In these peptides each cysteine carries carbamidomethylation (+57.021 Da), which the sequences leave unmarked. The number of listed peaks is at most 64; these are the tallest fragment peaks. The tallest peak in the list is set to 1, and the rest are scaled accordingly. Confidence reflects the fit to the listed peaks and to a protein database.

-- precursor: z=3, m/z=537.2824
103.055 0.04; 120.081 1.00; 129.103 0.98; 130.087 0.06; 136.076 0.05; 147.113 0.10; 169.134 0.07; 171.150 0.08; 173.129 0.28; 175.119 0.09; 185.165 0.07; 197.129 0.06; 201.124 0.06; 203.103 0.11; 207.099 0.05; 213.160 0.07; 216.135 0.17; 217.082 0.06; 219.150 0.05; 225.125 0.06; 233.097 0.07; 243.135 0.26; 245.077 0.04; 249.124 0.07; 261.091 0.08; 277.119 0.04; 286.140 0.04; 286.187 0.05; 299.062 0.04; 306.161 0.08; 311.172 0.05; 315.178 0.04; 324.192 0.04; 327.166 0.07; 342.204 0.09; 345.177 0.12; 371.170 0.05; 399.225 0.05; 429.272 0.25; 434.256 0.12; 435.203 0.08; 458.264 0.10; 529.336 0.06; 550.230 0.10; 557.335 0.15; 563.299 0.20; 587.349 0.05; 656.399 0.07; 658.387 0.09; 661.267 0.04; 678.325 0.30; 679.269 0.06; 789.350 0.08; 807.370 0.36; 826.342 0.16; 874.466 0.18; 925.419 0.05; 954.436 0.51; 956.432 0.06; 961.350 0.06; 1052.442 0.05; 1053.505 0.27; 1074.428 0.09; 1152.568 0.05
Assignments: 120.081 = immonium F, 129.103 = y(1)-H2O, 130.087 = y(1)-NH3, 147.113 = y(1), 185.165 = internal LV-CO, 213.160 = internal LV, 216.135 = b(2), 217.082 = internal ED-CO, 225.125 = internal EL-H2O, 233.097 = internal EM-CO, 243.135 = internal EL, 245.077 = internal ED, 249.124 = internal FE-CO, 261.091 = internal EM, 277.119 = internal FE, 286.187 = y(2)-NH3, 324.192 = internal ELV-H2O, 327.166 = b(3)-H2O, 342.204 = internal ELV, 345.177 = b(3), 434.256 = y(3), 458.264 = b(4), 529.336 = a(5), 557.335 = b(5), 563.299 = y(4), 656.399 = b(6), 678.325 = y(5), 789.350 = y(6)-H2O, 807.370 = y(6), 954.436 = y(7), 1053.505 = y(8), 1152.568 = y(9)
Peptide candidates:
1. SKELVVFEDEMRK (secure, 99%)
Modifications: none
Elemental formula: C70H116N18O23S
Theoretical neutral mass: 1608.8181 Da
Precursor error: +4.5 ppm
Matched intensity: 69%
Cleavages seen: 10 of 12
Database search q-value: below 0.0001
Source protein: Sulfide dehydrogenase subunit beta (sudB, A0A0B7GTU7)
Protein positions: 136-148

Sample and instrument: Conditions of this sample: material: cell pellet. Digestion was done with trypsin. Instrument: Q Exactive.